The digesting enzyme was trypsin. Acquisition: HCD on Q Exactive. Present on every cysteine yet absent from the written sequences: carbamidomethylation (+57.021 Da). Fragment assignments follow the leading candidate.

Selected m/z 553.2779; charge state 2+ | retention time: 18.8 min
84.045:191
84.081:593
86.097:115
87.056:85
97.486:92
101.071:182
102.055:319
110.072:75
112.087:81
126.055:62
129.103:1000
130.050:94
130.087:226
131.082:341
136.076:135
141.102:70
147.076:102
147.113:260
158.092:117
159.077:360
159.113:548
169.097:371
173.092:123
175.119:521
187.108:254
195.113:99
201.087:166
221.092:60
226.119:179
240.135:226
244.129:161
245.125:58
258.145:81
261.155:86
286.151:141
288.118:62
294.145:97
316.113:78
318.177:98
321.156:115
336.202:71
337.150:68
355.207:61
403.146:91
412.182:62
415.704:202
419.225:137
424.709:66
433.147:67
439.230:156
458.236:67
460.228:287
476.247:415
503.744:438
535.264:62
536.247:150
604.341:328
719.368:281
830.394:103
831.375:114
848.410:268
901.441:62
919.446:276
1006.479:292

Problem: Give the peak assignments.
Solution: y1-18 at 129.103 | Imm-K-17 at 84.081 | a2 at 159.113 | y10^2+ at 503.744 | y5 at 476.247 | b2-18 at 169.097 | int(SA) at 159.077 | int(SA-28) at 131.082 | y6 at 604.341 | Imm-E at 102.055 | y10 at 1006.479 | y9^2+ at 460.228 | y7 at 719.368 | y9 at 919.446 | y8 at 848.410 | y1 at 147.113 | b2 at 187.108 | b3-18 at 240.135 | y1-17 at 130.087 | y8-18^2+ at 415.704 | Imm-E-18 at 84.045 | int(AE) at 201.087 | y2-17 at 244.129 | y4 at 419.225 | int(AE-28) at 173.092 | y8-18 at 830.394 | y3 at 318.177 | int(SAED) at 403.146 | y2 at 261.155 | Imm-N at 87.056 | b3 at 258.145 | int(AED) at 316.113 | y5-18 at 458.236 | y8^2+ at 424.709 | y9-18 at 901.441 | int(SAE) at 288.118

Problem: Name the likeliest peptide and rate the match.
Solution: VSAEDKGTGNK (99%)